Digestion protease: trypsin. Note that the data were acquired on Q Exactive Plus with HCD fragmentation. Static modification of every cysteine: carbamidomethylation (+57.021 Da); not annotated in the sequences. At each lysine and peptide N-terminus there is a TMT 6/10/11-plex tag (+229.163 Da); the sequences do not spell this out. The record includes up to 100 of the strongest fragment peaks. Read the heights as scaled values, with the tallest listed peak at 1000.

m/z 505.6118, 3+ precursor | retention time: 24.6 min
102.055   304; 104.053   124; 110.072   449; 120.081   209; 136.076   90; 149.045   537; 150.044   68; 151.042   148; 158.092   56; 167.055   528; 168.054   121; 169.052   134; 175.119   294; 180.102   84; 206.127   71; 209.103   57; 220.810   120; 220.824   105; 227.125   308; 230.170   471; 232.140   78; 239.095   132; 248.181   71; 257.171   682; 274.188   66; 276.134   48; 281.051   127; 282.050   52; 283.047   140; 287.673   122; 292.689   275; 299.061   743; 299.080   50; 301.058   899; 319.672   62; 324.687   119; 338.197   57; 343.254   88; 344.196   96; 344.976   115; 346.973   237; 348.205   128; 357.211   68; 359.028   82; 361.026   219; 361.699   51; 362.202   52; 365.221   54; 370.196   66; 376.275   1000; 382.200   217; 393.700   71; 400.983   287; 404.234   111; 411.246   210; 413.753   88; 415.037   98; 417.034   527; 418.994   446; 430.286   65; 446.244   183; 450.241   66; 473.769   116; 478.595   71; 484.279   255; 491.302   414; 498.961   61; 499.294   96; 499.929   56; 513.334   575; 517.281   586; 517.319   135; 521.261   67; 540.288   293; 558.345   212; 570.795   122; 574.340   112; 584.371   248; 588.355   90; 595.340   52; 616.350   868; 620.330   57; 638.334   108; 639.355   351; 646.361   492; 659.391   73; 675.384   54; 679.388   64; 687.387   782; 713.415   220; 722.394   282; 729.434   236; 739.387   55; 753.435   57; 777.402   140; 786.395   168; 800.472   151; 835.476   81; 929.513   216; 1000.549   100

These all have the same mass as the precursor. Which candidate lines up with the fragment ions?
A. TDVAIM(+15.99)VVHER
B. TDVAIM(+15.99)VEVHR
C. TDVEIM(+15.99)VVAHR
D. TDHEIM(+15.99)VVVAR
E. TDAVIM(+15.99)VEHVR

TDAVIM(+15.99)VEHVR (E). b and y ions matched to peaks: 9 for A, 11 for B, 2 for C, 2 for D and 13 for E.

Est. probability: 99%
Assigned peaks: imm E at 102.055, imm M at 104.053, imm H at 110.072, y1-NH3+ at 158.092, y1+ at 175.119, y3++ at 206.127, cleaved tag at 230.170, y2+ at 274.188, y6-CH4SO++ at 361.699, y6++ at 393.700, y3+ at 411.246, b2+ at 446.244, y7++ at 450.241, precursor-CH4SO+++ at 484.279, b3+ at 517.281, y4+ at 540.288, a4+ at 588.355, b4+ at 616.350, y5+ at 639.355, y6-CH4SO+ at 722.394, b5+ at 729.434, y6+ at 786.395, y7-CH4SO+ at 835.476
Another precursor seems to contribute: LSQEIEAHK, 3+, precursor 504.96. Ions: y1+ at 376.275, b2+ at 430.286, y2+ at 513.334, b3+ at 558.345, y3+ at 584.371, b4+ at 687.387, y4+ at 713.415, b5+ at 800.472, b6+ at 929.513, b7+ at 1000.549